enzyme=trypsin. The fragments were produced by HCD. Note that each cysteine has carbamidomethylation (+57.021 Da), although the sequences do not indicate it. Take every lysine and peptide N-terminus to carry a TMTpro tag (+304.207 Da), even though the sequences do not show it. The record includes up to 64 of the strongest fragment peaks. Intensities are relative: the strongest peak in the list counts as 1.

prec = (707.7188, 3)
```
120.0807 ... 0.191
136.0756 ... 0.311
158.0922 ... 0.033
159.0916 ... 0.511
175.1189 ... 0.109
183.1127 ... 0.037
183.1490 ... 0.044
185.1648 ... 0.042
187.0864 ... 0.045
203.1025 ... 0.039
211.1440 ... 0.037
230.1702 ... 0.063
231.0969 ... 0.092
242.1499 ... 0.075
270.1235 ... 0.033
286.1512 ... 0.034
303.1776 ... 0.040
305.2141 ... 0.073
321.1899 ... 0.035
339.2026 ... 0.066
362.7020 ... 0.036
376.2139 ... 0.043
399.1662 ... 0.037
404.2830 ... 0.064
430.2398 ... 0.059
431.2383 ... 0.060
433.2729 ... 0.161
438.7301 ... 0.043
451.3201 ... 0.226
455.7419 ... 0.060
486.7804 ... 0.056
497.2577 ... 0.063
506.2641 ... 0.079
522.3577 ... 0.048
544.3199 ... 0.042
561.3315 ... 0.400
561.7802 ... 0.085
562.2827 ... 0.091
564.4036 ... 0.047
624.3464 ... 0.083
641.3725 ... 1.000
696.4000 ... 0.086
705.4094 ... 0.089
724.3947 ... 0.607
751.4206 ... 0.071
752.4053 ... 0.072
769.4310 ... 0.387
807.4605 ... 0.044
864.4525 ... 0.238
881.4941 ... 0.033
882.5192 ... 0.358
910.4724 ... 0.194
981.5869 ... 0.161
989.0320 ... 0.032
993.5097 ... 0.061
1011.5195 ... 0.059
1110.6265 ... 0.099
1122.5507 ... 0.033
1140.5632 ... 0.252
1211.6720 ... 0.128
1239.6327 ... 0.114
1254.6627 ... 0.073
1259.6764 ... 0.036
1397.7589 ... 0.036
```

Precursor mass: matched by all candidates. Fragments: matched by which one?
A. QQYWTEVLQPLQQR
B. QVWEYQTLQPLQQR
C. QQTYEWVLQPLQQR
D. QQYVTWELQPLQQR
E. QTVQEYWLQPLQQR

A - QQYWTEVLQPLQQR.

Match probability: 0.99
Interpreted peaks:
175.1189 y1
303.1776 y2
431.2383 y3
544.3199 y4
641.3725 y5
321.1899 y5^2
769.4310 y6
882.5192 y7
981.5869 y8
1110.6265 y9
1211.6720 y10
1397.7589 y11
433.2729 b1
561.3315 b2
724.3947 b3
910.4724 b4
1011.5195 b5
1140.5632 b6
1239.6327 b7
158.0922 y1-NH3
286.1512 y2-NH3
624.3464 y5-NH3
752.4053 y6-NH3
993.5097 b5-H2O
1122.5507 b6-H2O
696.4000 a3
183.1490 int. PL-CO
203.1025 int. TE-CO
211.1440 int. PL
231.0969 int. TE
242.1499 int. LQ
339.2026 int. LQP
136.0756 imm(Y)
159.0916 imm(W)
305.2141 tag ion